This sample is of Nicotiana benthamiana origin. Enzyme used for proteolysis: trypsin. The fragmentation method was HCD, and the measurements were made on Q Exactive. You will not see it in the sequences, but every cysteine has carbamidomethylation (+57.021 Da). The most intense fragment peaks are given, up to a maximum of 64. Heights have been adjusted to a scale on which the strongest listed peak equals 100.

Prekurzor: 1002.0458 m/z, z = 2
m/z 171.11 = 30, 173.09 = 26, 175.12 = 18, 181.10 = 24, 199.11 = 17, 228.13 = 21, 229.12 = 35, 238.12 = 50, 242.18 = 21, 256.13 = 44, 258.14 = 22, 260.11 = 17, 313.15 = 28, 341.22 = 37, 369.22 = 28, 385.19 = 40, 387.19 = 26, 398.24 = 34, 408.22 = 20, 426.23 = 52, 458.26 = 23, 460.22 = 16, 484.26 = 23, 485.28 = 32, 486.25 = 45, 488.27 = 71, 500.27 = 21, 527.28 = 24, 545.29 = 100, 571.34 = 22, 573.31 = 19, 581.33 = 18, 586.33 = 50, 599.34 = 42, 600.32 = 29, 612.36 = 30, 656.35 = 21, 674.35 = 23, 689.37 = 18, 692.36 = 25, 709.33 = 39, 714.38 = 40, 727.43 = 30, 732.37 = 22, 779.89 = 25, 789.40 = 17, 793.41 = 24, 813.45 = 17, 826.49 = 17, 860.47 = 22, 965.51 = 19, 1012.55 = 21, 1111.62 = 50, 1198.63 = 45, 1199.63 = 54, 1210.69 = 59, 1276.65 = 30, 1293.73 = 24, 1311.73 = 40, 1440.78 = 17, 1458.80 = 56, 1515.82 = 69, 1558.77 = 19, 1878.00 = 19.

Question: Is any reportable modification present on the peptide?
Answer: The answer is no.

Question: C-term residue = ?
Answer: T, threonine.

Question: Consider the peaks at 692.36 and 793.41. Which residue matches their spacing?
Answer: The gap equals 101.05 and corresponds to threonine (T), which has a residue mass of 101.05.

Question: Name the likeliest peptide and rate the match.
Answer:
1. VETGVLKPGMVVTFGPTGLT	almost certain

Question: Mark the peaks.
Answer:
y5: 488.27
y6: 545.29
y7: 692.36
y8: 793.41
y13: 1276.65
b2: 229.12
b4: 387.19
b5: 486.25
b6: 599.34
b7: 727.43
b10: 1012.55
b11: 1111.62
b12: 1210.69
b13: 1311.73
b14: 1458.80
b15: 1515.82
y6-H2O: 527.28
y7-H2O: 674.35
b6-H2O: 581.33
b13-H2O: 1293.73
b14-H2O: 1440.78
a5: 458.26
a6: 571.34
internal GL: 171.11
internal PT-H2O: 181.10
internal PT: 199.11
internal GPT-H2O: 238.12
internal LK: 242.18
internal GPT: 256.13
internal TGV: 258.14
internal GPTG: 313.15
internal PTGL: 369.22
internal PGMV: 385.19
internal PGMVV: 484.26

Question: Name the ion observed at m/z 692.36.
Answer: m/z 692.36 is assigned as y7, that is, the last 7 residues (FGPTGLT), charge 1+.

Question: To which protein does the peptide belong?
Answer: Elongation factor 1-alpha (P43643, Nicotiana tabacum), residues 255 to 274; number of other genes with the same peptide: 6.

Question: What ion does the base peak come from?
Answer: What appears at m/z 545.29 is y6, namely the last 6 residues (GPTGLT), charge 1+.